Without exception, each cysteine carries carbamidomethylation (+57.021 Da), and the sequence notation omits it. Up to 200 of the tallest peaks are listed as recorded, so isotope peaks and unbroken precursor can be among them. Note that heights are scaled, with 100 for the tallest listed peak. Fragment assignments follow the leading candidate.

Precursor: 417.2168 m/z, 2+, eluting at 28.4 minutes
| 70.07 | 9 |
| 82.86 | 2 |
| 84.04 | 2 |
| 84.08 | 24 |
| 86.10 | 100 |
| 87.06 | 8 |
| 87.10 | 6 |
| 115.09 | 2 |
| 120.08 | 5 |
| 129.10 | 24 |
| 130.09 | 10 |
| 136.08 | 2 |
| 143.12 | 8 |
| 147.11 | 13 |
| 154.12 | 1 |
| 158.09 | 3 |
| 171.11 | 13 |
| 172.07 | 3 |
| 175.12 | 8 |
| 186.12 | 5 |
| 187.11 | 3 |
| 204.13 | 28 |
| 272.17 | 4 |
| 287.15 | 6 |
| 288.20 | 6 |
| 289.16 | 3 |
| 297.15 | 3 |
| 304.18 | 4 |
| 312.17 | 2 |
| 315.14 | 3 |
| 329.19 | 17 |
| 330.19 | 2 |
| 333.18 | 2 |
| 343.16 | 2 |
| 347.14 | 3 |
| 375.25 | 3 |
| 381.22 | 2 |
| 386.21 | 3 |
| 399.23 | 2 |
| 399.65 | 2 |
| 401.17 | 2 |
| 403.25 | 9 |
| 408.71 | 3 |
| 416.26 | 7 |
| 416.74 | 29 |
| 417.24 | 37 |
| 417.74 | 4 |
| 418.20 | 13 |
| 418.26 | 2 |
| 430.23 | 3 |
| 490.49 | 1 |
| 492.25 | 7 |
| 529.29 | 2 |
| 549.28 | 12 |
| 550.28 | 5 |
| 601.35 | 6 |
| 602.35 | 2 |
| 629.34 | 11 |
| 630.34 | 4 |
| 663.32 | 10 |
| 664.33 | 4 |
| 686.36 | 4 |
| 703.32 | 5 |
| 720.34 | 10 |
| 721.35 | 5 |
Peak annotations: 86.10 = L/I immonium, 329.19 = y3, 171.11 = b2, 549.28 = y5, 663.32 = y6, 720.34 = y7, 70.07 = P immonium, 87.06 = N immonium, 175.12 = y1, 143.12 = a2, 492.25 = y4, 87.10 = L/I immonium 13C, 721.35 = y7 13C, 703.32 = y7-17, 550.28 = y5 13C, 664.33 = y6 13C, 272.17 = y2, 172.07 = internal-GN, 158.09 = y1-17, 136.08 = Y immonium, 312.17 = y3-17, 330.19 = y3 13C
ID: LGNGYGPR
Confidence: 0.99
Formula: C36H56N12O11
Precursor mass error: -0.1 ppm
Share of listed intensity explained: 45%
Backbone bonds with an ion: 7 of 7
Protein: Fructose-1,6-bisphosphatase (glpX, A0ABM5M2E3)
Measured neutral mass: 832.419 Da
Further peaks fit a co-eluting peptide: FRVPEGK, charge 2, m/z 416.74; its peaks: 147.11 = y1, 204.13 = y2, 304.18 = b2, 333.18 = y3, 403.25 = b3, 430.23 = y4, 629.34 = b5, 686.36 = b6

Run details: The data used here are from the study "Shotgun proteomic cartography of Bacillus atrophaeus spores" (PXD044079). Source organism: Bacillus atrophaeus ATCC 9372. Recorded for this sample: strain: ATCC 9372; material: spores; extract: SDS-PAGE single band, trypsin digest. Proteins were subjected to digestion with trypsin. Instrument of acquisition: Q Exactive HF.